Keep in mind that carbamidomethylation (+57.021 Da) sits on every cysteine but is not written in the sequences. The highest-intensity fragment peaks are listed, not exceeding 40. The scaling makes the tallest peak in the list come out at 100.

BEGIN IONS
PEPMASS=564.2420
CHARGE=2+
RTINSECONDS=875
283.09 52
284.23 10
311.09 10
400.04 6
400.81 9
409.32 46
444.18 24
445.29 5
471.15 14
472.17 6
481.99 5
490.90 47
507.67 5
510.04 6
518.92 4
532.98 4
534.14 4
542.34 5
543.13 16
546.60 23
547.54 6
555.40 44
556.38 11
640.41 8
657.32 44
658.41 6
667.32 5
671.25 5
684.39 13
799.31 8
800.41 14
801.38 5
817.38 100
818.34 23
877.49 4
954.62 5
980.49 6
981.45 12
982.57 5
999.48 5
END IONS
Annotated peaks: 444.18 (y3 +CHK) | 543.13 (y4 +V) | 657.32 (y5 +N) | 817.38 (y6 +C) | 409.32 (y6++) | 980.49 (y7 +Y) | 490.90 (y7++) | 311.09 (b2 +FY) | 471.15 (b3 +C) | 684.39 (b5 +NV) | 981.45 (b7 +CH) | 640.41 (y5-NH3) | 799.31 (y6-H2O) | 800.41 (y6-NH3) | 667.32 (b5-NH3) | 283.09 (a2) | 555.40 (prec-H2O++) | 445.29 (y3 iso1) | 472.17 (b3 iso1) | 658.41 (y5 iso1) | 801.38 (y6-NH3 iso1) | 818.34 (y6 iso1) | 982.57 (b7 iso1)
Putative peptide: FYCNVCHK
Confidence in the match: confident
Mods: only the fixed ones; Chemical formula: C49H70N14O13S2; Theoretical neutral mass: 1126.4688 Da; Share of listed intensity explained: 81%; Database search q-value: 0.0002; Protein: NAD-dependent protein deacetylase (cobB, A0A0H3KI61); Protein's organism: Staphylococcus aureus; Neutral mass: 1126.469 Da; Residues whose order the peaks leave open: C6-H7

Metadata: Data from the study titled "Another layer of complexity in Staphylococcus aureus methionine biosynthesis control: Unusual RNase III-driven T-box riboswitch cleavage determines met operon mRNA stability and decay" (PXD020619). The origin of the sample is Staphylococcus aureus subsp. aureus str. Newman. Experimental condition: strain: Newman; material: cells; medium: chemically defined medium without methionine; treatment: methionine addition after methionine deprivation; dose: 10 mM methionine; time: 240 min after methionine addition; method: Orbitrap Elite, label-free. Proteins were digested with trypsin. Ion dissociation was performed by CID. Expect fragment mass errors of up to 0.5 m/z.